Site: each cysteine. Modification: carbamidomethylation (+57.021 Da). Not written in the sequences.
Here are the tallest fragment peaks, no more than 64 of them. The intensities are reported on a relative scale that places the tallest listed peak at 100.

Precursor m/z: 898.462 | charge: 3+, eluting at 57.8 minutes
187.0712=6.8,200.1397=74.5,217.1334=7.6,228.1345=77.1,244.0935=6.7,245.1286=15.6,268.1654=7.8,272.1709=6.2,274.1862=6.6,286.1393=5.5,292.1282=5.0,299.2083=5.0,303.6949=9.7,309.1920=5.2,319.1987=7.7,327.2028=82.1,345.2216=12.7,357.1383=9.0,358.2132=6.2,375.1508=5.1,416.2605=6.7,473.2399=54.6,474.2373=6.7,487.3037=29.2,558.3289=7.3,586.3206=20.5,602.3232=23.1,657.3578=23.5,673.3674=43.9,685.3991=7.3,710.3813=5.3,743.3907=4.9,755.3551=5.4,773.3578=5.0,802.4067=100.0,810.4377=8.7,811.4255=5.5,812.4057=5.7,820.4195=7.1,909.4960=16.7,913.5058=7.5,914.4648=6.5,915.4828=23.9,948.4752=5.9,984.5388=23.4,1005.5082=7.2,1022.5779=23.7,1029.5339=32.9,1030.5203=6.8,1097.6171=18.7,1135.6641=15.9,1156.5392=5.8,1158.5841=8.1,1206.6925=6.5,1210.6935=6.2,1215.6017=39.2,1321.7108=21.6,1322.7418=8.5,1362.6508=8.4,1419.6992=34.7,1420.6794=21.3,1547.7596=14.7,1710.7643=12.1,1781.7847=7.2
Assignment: NLVPFLDIAYQGFGENIEADAAAVR
How sure: high, 99%
Calculated mass: 2692.3497 Da; Explained intensity: 69%; Bonds covered: 16 of 24; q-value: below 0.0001; Protein: Aminotransferase (VL15_23645, A0A0J5ZLI3); Protein positions: 207-231
Interpreted peaks: {"y2 +VR": 274.19, "y3 +A": 345.22, "y4 +A": 416.26, "y5 +A": 487.30, "y6 +D": 602.32, "y7 +A": 673.37, "y8 +E": 802.41, "y9 +I": 915.48, "y10 +N": 1029.53, "y11 +E": 1158.58, "y12 +G": 1215.60, "y13 +F": 1362.65, "y14 +G": 1419.70, "y15 +Q": 1547.76, "b2 +NL": 228.13, "b3 +V": 327.20, "b3-H2O": 309.19, "a2": 200.14, "a3": 299.21, "int GE": 187.07, "int PF-CO": 217.13, "int EN": 244.09, "int PF": 245.13, "int YQ": 292.13, "int PFL": 358.21, "int PFLD": 473.24, "int PFLDI": 586.32, "int PFLDIA": 657.36}

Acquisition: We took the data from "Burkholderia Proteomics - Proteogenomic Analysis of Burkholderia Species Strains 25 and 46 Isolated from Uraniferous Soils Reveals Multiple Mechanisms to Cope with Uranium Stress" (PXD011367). Sampled organism(s): Burkholderia sp. H5.7(2011). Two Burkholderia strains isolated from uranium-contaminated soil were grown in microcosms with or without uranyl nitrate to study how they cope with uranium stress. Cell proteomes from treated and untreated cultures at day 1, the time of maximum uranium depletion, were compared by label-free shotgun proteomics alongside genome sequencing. Conditions of this sample: strain: SRS-46; genome: SAMN08567954; material: cells; treatment: untreated (no uranium); dose: 0 µM uranium; time: 1 day; medium: 4 M medium with 0.04% yeast extract. The peptides come from proteins digested with trypsin. Spectra were acquired on Q Exactive.